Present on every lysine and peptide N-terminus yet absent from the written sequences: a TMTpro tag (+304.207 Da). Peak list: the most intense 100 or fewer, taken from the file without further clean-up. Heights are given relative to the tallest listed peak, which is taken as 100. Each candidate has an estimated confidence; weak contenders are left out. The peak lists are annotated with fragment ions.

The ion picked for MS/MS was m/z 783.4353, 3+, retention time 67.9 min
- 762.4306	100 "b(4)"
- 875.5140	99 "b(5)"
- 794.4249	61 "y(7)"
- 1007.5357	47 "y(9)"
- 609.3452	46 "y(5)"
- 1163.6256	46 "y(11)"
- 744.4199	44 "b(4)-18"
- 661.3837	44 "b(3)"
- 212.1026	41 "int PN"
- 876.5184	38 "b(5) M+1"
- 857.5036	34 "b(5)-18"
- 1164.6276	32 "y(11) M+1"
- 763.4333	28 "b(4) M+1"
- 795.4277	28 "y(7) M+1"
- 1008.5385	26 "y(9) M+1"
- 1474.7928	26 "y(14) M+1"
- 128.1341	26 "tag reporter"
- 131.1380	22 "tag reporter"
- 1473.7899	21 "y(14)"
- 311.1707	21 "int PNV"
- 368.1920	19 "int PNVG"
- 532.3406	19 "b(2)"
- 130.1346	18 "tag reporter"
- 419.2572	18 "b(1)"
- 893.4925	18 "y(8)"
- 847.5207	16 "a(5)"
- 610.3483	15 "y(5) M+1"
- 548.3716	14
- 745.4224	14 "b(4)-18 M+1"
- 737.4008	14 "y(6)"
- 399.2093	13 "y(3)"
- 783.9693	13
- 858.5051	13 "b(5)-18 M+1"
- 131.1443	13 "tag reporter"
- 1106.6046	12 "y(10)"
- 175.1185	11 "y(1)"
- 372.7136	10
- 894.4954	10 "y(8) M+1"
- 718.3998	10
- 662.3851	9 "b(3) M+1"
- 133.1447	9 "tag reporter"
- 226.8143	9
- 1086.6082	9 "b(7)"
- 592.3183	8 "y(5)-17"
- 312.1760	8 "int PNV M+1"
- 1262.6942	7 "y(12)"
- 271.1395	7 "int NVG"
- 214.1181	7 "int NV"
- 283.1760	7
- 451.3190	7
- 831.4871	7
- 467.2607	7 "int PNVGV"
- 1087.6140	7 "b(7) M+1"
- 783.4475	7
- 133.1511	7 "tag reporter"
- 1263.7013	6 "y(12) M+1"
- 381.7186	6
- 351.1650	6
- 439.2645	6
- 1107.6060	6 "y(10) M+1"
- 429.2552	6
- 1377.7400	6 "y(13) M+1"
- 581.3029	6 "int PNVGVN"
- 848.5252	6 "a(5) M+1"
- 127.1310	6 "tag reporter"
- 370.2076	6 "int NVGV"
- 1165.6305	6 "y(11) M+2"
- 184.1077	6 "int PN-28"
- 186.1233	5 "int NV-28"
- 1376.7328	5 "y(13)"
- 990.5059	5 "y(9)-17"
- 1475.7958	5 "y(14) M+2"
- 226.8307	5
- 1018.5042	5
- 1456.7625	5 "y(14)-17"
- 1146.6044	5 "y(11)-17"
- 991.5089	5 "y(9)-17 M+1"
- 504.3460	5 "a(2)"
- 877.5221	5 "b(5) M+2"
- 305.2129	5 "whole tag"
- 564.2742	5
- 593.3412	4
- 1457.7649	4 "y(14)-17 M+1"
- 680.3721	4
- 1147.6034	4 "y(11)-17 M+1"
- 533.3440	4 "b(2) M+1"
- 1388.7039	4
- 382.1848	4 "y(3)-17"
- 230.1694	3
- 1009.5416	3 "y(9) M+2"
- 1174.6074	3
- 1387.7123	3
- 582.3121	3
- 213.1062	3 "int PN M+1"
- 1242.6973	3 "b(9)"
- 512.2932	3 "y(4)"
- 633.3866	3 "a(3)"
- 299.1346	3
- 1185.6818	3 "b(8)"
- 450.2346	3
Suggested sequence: NLETIPNVGVNVGQPISHR - 99%
PTMs: only the fixed ones
Chemical formula: C96[13C]7H171N29[15N]2O31
Theoretical neutral mass: 2347.2933 Da
Error: -3.9 ppm
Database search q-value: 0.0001
Residues whose order the peaks leave open: S17-H18

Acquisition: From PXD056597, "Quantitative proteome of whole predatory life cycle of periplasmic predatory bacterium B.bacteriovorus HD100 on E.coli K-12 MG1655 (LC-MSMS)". The sample was sourced from Bdellovibrio bacteriovorus HD100. Cleaved with trypsin. Mass spectrometer used: Orbitrap Fusion Lumos.